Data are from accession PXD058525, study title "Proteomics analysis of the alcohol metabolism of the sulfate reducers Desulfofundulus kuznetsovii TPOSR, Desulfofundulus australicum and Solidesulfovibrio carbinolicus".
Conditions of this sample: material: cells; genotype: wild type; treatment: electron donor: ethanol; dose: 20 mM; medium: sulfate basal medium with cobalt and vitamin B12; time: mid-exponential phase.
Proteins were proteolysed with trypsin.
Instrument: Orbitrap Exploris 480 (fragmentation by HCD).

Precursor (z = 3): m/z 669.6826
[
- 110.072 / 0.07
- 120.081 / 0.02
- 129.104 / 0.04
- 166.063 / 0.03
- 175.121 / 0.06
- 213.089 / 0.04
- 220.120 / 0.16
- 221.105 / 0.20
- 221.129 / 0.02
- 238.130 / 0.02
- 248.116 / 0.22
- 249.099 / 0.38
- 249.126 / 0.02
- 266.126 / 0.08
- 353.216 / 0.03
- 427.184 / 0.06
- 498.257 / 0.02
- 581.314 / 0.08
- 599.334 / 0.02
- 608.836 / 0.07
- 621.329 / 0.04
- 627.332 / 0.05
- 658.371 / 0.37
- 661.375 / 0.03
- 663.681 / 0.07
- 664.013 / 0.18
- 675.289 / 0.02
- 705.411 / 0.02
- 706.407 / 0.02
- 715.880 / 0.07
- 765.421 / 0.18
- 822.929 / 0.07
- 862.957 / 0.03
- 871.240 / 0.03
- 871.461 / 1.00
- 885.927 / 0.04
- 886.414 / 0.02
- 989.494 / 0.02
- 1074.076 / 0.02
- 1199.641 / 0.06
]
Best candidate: QHPDVDVPLWDRFNLR, 99%
Modified residues: none
Chemical formula: C91H135N27O25
Theoretical neutral mass: 2006.0122 Da
Explained intensity: 79%
Backbone bonds with an ion: 8 of 15
From protein: Ribonuclease G (C3Y92_07700, A0A4P6I5T2)
Position in protein: 268-283
Precursor neutral mass: 2006.026 Da
Ion assignments:
[
- 110.072 / 0.07 <immonium H>
- 120.081 / 0.02 <immonium F>
- 129.104 / 0.04 <unknown>
- 166.063 / 0.03 <unknown>
- 175.121 / 0.06 <y1>
- 213.089 / 0.04 <internal PD>
- 220.120 / 0.16 <unknown>
- 221.105 / 0.20 <unknown>
- 221.129 / 0.02 <unknown>
- 238.130 / 0.02 <a2>
- 248.116 / 0.22 <b2-H2O>
- 249.099 / 0.38 <b2-NH3>
- 249.126 / 0.02 <unknown>
- 266.126 / 0.08 <b2>
- 353.216 / 0.03 <y5^2>
- 427.184 / 0.06 <internal PDVD>
- 498.257 / 0.02 <unknown>
- 581.314 / 0.08 <unknown>
- 599.334 / 0.02 <unknown>
- 608.836 / 0.07 <y9^2>
- 621.329 / 0.04 <unknown>
- 627.332 / 0.05 <unknown>
- 658.371 / 0.37 <y10^2>
- 661.375 / 0.03 <unknown>
- 663.681 / 0.07 <prec-H2O^3>
- 664.013 / 0.18 <prec-NH3^3>
- 675.289 / 0.02 <b6-NH3>
- 705.411 / 0.02 <y5>
- 706.407 / 0.02 <unknown>
- 715.880 / 0.07 <y11^2>
- 765.421 / 0.18 <y12^2>
- 822.929 / 0.07 <y13^2>
- 862.957 / 0.03 <y14-NH3^2>
- 871.240 / 0.03 <unknown>
- 871.461 / 1.00 <y14^2>
- 885.927 / 0.04 <unknown>
- 886.414 / 0.02 <unknown>
- 989.494 / 0.02 <y7-NH3>
- 1074.076 / 0.02 <unknown>
- 1199.641 / 0.06 <y9-NH3>
]